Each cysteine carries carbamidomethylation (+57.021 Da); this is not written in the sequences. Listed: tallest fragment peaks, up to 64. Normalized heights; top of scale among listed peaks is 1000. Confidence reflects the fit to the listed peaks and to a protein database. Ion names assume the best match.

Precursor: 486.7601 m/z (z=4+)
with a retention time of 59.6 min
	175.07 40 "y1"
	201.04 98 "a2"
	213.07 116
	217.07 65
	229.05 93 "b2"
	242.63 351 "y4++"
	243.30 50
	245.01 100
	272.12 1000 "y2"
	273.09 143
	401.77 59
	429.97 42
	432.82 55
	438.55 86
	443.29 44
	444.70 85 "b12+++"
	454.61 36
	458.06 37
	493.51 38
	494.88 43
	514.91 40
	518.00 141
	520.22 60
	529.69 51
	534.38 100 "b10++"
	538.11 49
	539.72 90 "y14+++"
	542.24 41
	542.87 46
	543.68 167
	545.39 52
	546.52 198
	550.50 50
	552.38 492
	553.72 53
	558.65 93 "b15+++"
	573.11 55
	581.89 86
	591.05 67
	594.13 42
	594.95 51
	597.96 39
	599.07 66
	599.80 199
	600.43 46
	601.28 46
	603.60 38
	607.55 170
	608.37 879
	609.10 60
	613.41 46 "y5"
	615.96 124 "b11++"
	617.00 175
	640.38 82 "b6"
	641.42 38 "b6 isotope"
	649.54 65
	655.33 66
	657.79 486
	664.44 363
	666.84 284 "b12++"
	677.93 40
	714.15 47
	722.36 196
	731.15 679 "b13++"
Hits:
#1 DIVKIAKQNGYTEPDPR | confident
Formula: C85H138N24O28
Monoisotopic mass: 1943.0112 Da
Share of listed intensity explained: 36%
Bonds covered: 9 of 16
Organism: Schizosaccharomyces pombe
Neutral mass: 1943.011 Da

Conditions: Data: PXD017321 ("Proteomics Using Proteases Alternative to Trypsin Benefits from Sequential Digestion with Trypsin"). The sample originates from Schizosaccharomyces pombe OY26. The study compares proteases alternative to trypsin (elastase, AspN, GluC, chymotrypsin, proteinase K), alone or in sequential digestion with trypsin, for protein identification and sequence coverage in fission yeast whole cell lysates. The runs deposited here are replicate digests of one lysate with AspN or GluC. The sample: strain: oy26; material: whole cell lysate; extract: in-gel digest with AspN. Digestion protease: Asp-N. Acquisition: CID on LTQ Orbitrap Elite. Fragment m/z values are accurate only to about 0.5.